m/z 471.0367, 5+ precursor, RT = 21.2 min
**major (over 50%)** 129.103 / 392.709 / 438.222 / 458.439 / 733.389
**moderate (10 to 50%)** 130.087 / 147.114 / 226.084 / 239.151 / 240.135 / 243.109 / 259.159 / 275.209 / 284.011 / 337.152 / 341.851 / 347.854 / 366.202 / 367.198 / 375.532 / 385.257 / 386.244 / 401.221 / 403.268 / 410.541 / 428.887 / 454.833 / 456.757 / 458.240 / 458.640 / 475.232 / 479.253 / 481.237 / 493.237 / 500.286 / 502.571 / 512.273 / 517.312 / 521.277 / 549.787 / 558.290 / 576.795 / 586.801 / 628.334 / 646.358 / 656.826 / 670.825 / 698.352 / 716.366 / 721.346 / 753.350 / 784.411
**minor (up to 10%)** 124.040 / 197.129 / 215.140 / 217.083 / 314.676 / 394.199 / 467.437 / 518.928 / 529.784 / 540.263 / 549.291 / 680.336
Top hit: RRVQEDKEMGM(ox)EISENQKK
Posterior probability: 0.90
Alternatives: RRVQEDKEM(ox)GMEISENQKK (prob. 0.05)
The peaks do not settle the modification site.
Modified residues: oxidation on M11; Formula: C94H163N31O35S2; Monoisotopic mass: 2350.1369 Da; Precursor mass error: +4.3 ppm; Protein match: Spermatogenesis-associated protein 13 (SPATA13, Q96N96); Protein positions: 561-579
Peak annotations (top candidate): 147.114 y1 | 275.209 y2 | 403.268 y3 | 517.312 y4 | 259.159 y4²⁺ | 646.358 y5 | 733.389 y6 | 367.198 y6²⁺ | 784.411 b6 | 392.709 b6²⁺ | 456.757 b7²⁺ | 521.277 b8²⁺ | 347.854 b8³⁺ | 586.801 b9²⁺ | 410.541 b10³⁺ | 753.350 b12²⁺ | 502.571 b12³⁺ | 540.263 b13³⁺ | 129.103 y1-H2O | 130.087 y1-NH3 | 385.257 y3-H2O | 386.244 y3-NH3 | 500.286 y4-NH3 | 314.676 y5-H2O²⁺ | 716.366 y6-NH3 | 479.253 y8-H2O²⁺ | 512.273 b8-H2O²⁺ | 458.240 p-CH4SO⁵⁺ | 467.437 p-H2O⁵⁺ | 217.083 int(SE) | 243.109 int(NQ) | 458.439 p-CH4SO⁵⁺ 13C | 458.640 p-CH4SO⁵⁺ 13C2

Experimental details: The sample was prepared from Homo sapiens. Proteolytic enzyme: trypsin. Fragmentation was carried out by HCD.